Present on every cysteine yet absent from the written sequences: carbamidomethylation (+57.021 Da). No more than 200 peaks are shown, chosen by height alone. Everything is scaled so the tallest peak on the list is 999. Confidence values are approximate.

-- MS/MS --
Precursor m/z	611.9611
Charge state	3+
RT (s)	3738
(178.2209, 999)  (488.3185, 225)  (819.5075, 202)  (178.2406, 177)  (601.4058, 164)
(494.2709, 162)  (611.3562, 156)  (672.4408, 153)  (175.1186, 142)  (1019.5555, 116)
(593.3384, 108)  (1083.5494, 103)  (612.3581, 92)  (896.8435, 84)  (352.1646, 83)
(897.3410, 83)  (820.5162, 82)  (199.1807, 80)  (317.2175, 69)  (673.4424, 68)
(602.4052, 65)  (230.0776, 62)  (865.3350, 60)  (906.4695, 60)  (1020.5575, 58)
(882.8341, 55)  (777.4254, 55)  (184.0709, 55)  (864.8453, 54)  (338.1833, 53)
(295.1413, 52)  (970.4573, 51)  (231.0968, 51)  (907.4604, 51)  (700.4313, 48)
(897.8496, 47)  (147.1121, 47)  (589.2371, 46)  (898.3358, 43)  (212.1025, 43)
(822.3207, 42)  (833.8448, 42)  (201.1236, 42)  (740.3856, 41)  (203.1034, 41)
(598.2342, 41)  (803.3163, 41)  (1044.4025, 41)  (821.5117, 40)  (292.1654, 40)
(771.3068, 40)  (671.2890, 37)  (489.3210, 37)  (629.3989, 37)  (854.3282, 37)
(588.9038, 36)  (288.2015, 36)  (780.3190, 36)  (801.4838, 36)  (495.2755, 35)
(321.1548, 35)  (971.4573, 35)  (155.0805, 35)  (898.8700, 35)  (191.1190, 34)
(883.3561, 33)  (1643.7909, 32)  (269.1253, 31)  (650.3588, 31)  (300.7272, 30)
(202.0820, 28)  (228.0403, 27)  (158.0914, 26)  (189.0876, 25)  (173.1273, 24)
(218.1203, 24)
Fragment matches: y1 +R 175.1186 | y2 +Y 338.1833 | y4 +GV 494.2709 | y5 +V 593.3384 | y6 +M(+15.99) 740.3856 | y8 +ET 970.4573 | y9 +L 1083.5494 | b2 +ND 230.0776 | y1-NH3 158.0914 | y2-NH3 321.1548 | y7-CH4SO 777.4254 | y8-CH4SO 906.4695 | y9-CH4SO 1019.5555 | a2 202.0820 | y4 13C 495.2755 | y8 13C 971.4573 | y9-CH4SO 13C 1020.5575
Proposed sequence: NDTEYKLETM(+15.99)VGVYR (firm)
Mods: oxidation on M10; Chemical formula: C79H124N20O28S; Precursor error: +0.0 ppm; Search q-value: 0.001; Protein match: Small ribosomal subunit protein eS7y (RPS7B, Q9M885); Position in protein: 161-175; Organism: Arabidopsis thaliana; Observed mass: 1832.861 Da

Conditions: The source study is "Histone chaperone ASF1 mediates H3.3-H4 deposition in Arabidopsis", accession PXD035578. Biological source: Arabidopsis thaliana. Sample details: strain: Col-0; method: IP-MS, 140 min gradient, Orbitrap. Protein cleavage by trypsin. The method of fragmentation was HCD.